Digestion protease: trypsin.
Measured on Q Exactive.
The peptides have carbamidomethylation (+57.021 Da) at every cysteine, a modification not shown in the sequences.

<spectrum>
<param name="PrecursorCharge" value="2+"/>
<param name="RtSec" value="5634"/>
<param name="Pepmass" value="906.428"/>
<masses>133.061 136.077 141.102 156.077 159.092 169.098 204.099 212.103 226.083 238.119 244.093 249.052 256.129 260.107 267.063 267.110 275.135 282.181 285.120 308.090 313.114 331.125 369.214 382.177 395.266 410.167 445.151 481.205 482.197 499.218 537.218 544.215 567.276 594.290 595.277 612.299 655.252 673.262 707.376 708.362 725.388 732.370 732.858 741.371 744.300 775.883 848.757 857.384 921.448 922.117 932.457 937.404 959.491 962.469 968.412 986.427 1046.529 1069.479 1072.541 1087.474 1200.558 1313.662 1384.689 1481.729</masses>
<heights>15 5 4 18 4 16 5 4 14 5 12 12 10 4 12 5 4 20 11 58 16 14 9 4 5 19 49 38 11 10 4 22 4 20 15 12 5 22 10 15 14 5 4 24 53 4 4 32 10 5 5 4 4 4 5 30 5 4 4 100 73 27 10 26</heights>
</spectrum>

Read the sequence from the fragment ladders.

The precursor ion at m/z 906.428 carries charge 2+, so its neutral mass is 1810.841 Da.

Series: y; read from: C-terminus; start: water plus a proton (19.018):
y1 156.077: +137.059 = H
y2 285.120: +129.043 = E
y3 445.151: +160.031 = C(+57.02)
y4 544.215: +99.064 = V
y5 673.262: +129.047 = E
y6 744.300: +71.038 = A
y7 857.384: +113.084 = L/I
y8 986.427: +129.043 = E
y9 1087.474: +101.047 = T
y10 1200.558: +113.084 = L/I
y12 1384.689: +184.131 = a gap (could be A + L/I, in either order)
y13 1481.729: +97.040 = P
From the last y ion up to MH+: 330.12 = a gap that this step does not resolve

b ions, from the N-terminus, starting at a proton (1.007):
b2 244.093: +243.086 = a gap (could be D + Q, or E + N, or G + W, in either order)
b3 331.125: +87.032 = S
b5 499.218: +168.093 = a gap (could be A + P, in either order)
b6 612.299: +113.081 = L/I
b7 725.388: +113.089 = L/I

Across the two ladders, b 499.218 to the complement of y 1384.689: 71.05 = A

Combined: [gap 243.086]SPALLTELAEVCEH. These steps give only the mass of each gap. Leu and Ile weigh the same, so both are written L.

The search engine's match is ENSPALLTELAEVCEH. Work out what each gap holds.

EN accounts for the 243.086 gap (calc. 243.086).
Total: 1810.841 Da calculated, 1810.841 Da from the precursor.

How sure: high, 99%
Marked peaks:
y1+ +H	156.077
y2+ +E	285.120
y3+ +C	445.151
y4+ +V	544.215
y5+ +E	673.262
y6+ +A	744.300
y7+ +L	857.384
y8+ +E	986.427
y9+ +T	1087.474
y10+ +L	1200.558
y12+ +AL	1384.689
y13+ +P	1481.729
y13++	741.371
b2+ +EN	244.093
b3+ +S	331.125
b5+ +PA	499.218
b6+ +L	612.299
b7+ +L	725.388
y2-H2O+	267.110
y5-H2O+	655.252
y8-H2O+	968.412
y13-H2O++	732.370
y14-H2O++	775.883
b2-H2O+	226.083
b3-H2O+	313.114
b4-H2O+	410.167
b5-H2O+	481.205
b6-H2O+	594.290
b6-NH3+	595.277
b7-H2O+	707.376
b7-NH3+	708.362
internal PA-CO	141.102
internal PA	169.098
internal SPA-H2O	238.119
internal SPA	256.129
internal VC	260.107
internal PAL	282.181
internal SPAL	369.214
internal PALL	395.266